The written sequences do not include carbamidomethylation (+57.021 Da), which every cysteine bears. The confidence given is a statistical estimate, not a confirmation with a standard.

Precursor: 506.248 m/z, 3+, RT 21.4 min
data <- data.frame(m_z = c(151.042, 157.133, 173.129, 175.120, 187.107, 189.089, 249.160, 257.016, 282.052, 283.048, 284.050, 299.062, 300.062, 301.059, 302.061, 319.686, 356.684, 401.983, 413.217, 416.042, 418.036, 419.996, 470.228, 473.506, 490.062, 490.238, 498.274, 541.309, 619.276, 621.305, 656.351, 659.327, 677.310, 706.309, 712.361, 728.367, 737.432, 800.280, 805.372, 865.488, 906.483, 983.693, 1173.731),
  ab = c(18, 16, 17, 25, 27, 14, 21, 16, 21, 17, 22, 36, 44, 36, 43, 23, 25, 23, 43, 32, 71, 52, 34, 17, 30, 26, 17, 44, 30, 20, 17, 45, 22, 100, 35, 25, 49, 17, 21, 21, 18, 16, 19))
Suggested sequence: NKPASVDVSENNSR
Assignment confidence: probable
Modified residues: none
Calculated mass: 1515.7277 Da
Explained intensity: 22%
Cleavages seen: 6 of 13
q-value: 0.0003
Protein match: Deoxynucleotidyltransferase terminal-interacting protein 2 (Dnttip2, G3IG95)
Taxon: Cricetulus griseus
Precursor neutral mass: 1515.722 Da
Residues the ladder does not order: N1-S5, V6-D7, N11-S13
Peak assignments:
175.120,y1
490.238,y4
619.276,y5
706.309,y6
805.372,y7
498.274,b5
712.361,b7
356.684,b7^2

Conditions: The sample was prepared from Cricetulus griseus. The sample: strain: CHO-K1 (monoclonal antibody producing); material: cells; medium: SFM-II; treatment: temperature shift to 31 °C. The digesting enzyme was trypsin. The mass spectrometer used was Orbitrap Eclipse, with HCD as the fragmentation method.